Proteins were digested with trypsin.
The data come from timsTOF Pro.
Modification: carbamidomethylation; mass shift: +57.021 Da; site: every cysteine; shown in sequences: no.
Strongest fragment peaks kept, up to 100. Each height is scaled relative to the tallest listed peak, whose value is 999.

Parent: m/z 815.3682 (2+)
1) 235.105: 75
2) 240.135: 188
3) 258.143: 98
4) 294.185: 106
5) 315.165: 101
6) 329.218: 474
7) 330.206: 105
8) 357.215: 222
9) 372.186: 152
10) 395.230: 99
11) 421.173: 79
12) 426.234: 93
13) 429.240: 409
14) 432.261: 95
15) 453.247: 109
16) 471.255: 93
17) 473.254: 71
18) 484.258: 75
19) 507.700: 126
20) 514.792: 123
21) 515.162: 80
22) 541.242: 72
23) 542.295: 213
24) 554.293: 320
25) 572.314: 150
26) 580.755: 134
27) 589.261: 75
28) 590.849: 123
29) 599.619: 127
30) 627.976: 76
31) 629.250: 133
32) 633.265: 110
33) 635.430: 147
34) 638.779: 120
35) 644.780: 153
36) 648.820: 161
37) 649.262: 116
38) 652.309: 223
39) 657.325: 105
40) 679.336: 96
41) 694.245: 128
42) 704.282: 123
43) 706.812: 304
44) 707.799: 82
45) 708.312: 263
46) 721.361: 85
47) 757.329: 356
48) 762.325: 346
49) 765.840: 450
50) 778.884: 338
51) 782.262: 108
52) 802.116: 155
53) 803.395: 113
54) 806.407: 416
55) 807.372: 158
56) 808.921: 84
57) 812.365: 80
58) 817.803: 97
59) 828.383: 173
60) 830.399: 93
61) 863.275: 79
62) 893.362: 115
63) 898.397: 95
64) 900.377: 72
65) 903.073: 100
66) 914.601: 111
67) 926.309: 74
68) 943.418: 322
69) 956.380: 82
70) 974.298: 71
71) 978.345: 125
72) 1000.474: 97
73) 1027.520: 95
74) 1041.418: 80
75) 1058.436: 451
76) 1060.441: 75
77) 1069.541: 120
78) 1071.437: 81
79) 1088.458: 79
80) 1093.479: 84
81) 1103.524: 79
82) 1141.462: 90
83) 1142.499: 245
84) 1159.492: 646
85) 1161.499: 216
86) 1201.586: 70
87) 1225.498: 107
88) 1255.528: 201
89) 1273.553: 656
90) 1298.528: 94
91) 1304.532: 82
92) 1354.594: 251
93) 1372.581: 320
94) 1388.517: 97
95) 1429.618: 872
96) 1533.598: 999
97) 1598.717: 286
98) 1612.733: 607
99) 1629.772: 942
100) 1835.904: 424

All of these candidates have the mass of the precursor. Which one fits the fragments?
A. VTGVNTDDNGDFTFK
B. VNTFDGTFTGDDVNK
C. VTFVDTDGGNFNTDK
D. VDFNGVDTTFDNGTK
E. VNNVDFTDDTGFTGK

A

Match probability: 99%
Annotated peaks: 294.185 (y2) | 395.230 (y3) | 542.295 (y4) | 657.325 (y5) | 828.383 (y7) | 943.418 (y8) | 1058.436 (y9) | 1159.492 (y10) | 1273.553 (y11) | 1372.581 (y12) | 1429.618 (y13) | 765.840 (y14++) | 258.143 (b3) | 357.215 (b4) | 471.255 (b5) | 572.314 (b6) | 1088.458 (b11) | 1041.418 (y9-NH3) | 1141.462 (y10-H2O) | 1255.528 (y11-H2O) | 1354.594 (y12-H2O) | 706.812 (y13-NH3++) | 757.329 (y14-NH3++) | 240.135 (b3-H2O) | 453.247 (b5-H2O) | 554.293 (b6-H2O) | 898.397 (b9-H2O) | 956.380 (b10-NH3) | 1071.437 (b11-NH3) | 329.218 (a4) | 315.165 (int VNT) | 372.186 (int TGVN) | 421.173 (int GDFT)